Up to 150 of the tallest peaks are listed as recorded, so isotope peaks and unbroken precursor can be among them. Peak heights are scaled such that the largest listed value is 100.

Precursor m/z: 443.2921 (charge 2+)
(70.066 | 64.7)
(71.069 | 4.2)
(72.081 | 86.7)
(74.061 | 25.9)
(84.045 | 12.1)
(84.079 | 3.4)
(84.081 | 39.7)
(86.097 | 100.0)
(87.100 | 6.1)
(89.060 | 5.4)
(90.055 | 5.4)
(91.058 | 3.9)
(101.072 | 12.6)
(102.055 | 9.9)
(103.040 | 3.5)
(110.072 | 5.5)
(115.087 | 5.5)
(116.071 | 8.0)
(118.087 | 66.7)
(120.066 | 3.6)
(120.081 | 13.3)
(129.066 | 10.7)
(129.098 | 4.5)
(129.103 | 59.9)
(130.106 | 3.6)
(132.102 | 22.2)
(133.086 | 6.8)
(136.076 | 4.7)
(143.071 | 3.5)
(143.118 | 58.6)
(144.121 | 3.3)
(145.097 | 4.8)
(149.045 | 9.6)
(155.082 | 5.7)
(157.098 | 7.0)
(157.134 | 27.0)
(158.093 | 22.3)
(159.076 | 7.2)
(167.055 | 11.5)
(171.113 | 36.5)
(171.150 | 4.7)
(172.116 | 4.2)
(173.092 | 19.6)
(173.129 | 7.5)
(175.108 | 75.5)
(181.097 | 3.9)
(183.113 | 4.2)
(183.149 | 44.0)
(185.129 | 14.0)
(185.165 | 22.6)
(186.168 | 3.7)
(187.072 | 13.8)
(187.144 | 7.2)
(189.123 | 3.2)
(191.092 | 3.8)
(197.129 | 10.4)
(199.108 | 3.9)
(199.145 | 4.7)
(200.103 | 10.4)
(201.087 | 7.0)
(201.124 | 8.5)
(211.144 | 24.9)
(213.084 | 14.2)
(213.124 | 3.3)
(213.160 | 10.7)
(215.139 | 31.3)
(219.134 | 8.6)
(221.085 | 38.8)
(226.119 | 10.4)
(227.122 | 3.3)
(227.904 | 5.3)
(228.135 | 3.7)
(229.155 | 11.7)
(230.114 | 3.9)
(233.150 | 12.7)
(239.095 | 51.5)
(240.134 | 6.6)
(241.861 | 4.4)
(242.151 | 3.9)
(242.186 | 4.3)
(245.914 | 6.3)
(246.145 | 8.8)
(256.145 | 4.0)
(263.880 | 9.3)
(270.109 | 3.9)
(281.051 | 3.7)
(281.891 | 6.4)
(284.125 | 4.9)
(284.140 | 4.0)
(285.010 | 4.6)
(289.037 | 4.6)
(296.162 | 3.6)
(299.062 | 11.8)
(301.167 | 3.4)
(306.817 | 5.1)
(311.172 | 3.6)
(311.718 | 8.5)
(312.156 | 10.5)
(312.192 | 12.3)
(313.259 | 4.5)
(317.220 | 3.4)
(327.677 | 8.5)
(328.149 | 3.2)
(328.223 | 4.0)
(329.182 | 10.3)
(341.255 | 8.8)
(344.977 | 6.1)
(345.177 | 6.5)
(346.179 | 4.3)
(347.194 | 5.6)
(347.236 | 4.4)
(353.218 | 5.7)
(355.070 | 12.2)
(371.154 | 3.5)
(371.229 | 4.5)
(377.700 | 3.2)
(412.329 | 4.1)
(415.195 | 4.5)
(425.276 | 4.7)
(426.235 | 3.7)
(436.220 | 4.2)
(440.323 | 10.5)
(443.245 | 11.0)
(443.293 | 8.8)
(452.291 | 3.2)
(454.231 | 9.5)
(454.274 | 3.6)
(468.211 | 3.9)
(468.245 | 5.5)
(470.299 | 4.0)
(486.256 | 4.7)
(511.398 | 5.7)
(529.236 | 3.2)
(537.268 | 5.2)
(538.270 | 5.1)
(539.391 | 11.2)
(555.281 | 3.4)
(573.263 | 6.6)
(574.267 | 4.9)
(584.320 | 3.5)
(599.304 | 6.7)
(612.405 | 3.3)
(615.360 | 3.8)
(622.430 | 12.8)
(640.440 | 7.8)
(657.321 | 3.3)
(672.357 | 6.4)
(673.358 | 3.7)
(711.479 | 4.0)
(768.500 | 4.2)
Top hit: KIVVVTAGV
Confidence: almost certain
Modified residues: none | Elemental formula: C41H76N10O11 | Error: +0.2 ppm | Bond coverage: 7 of 8 | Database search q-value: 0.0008 | Protein match: L-lactate dehydrogenase B chain (LDHB, P07195) | Position in protein: 91-99 | Species: Homo sapiens | Precursor neutral mass: 884.570 Da | Stretches of unproven order: K1-I2
Peak identities: {"86.097": "Imm-L/I", "72.081": "Imm-V", "175.108": "y2", "118.087": "y1", "84.081": "Imm-K-NH3", "74.061": "Imm-T", "622.430": "b6-H2O", "539.391": "b5", "440.323": "b4", "329.182": "y4-H2O", "341.255": "b3", "246.145": "y3", "443.293": "precursor²⁺", "311.718": "b6-H2O²⁺", "640.440": "b6", "157.098": "y2-H2O", "87.100": "Imm-L/I 13C", "511.398": "a5", "347.194": "y4", "371.229": "internal VVTA", "313.259": "a3", "347.236": "b7-H2O²⁺", "242.186": "b2", "768.500": "b8", "412.329": "a4", "711.479": "b7", "230.114": "internal TAG", "228.135": "y3-H2O"}

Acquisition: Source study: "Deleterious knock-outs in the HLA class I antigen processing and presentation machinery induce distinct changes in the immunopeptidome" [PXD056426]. This one is from Homo sapiens. Conditions of this sample: strain: HAP1; material: cultured cells; extract: HLA class I immunopeptides (W6/32 immunoprecipitation). Was there a digestion step? No, the peptides were measured without protease treatment. Which instrument and fragmentation? Q Exactive HF and HCD.